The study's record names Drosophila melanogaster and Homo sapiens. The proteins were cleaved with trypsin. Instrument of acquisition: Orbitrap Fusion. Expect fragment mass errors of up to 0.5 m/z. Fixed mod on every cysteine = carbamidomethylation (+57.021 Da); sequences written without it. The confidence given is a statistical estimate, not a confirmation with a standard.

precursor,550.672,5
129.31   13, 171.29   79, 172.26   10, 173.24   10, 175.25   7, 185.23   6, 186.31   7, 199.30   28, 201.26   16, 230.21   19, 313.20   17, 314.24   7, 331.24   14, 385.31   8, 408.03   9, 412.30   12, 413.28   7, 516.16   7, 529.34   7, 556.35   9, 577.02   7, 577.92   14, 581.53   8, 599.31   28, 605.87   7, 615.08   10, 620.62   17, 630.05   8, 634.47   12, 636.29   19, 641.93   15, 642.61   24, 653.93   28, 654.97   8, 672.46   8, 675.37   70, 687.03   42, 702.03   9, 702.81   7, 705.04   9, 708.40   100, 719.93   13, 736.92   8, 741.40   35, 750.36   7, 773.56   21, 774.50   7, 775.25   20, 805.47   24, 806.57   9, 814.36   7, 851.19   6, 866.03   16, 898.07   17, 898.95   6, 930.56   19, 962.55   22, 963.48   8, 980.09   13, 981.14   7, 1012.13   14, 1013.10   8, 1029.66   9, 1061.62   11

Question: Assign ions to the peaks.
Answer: y18+++ (708.40), a2 (171.29), y17+++ (675.37), y19+++ (741.40), y15+++ (599.31), b2 (199.30), y13++ (805.47), y16++ (962.55), y5 (620.62), y15++ (898.07), y17++ (1012.13), y18++ (1061.62), y7++ (408.03), y11++ (672.46), y12++ (736.92), y7 (814.36), b5 (529.34), y1 (175.25), y22+++ (851.19)

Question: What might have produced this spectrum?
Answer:
  VVDNTVVVEGKHEEREDGHGM[Oxidation]IQR (0.99)

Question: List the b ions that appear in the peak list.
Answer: b2 and b5.

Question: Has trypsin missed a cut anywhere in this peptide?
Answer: Number missed: 2, directly after K11 and R15.

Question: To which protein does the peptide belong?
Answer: Heat shock protein 27 (Hsp27, P02518, Drosophila melanogaster), residues 108 to 131.

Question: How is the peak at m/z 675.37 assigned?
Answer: The m/z 675.37 peak is y17+++, meaning the last 17 residues (VEGKHEEREDGHGMIQR), charge 3+.